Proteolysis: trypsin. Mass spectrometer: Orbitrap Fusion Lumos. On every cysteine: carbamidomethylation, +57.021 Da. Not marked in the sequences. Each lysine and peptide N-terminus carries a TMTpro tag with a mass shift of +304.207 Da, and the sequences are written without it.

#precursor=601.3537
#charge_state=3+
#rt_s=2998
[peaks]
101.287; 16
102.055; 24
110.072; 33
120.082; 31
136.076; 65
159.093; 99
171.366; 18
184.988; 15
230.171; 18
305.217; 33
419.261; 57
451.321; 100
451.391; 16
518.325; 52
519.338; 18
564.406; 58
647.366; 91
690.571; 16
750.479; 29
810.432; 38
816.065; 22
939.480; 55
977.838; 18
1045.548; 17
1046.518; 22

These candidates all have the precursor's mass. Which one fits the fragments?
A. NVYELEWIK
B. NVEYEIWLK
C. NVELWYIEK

Candidate B.

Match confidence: 0.99
Fragment assignments: 102.055 imm E; 136.076 imm Y; 159.093 imm W; 305.217 whole tag; 419.261 b1; 451.321 y1; 518.325 b2; 564.406 y2; 647.366 b3; 750.479 y3; 810.432 b4; 939.480 b5